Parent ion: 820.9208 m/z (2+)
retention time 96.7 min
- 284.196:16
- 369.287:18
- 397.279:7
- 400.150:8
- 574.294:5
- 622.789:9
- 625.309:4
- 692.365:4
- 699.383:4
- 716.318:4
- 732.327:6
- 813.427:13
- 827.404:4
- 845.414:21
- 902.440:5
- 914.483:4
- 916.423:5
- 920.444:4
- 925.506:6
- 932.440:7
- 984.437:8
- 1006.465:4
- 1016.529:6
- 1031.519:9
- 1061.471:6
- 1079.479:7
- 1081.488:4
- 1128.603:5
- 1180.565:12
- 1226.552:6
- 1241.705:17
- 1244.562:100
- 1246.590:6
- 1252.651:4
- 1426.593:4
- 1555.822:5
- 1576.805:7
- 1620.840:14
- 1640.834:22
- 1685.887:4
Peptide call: ILGIPYKNNDLSM[Oxidation]F
Estimated confidence: moderate, 80%
Not ruled out: other (very low, 20%)
Fragment matches: 284.196 is b3+; 369.287 is a4+; 397.279 is b4+; 400.150 is y3+; 622.789 is y10++; 732.327 is internal PYKNND; 920.444 is y8-CH4SO+; 984.437 is y8+; 1128.603 is b10+; 1180.565 is y10-CH4SO+; 1226.552 is y10-H2O+; 1241.705 is b11+; 1244.562 is y10+; 1640.834 is precursor+

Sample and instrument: Sample origin: Homo sapiens. Digest: trypsin. The instrument in this experiment was timsTOF Pro 2.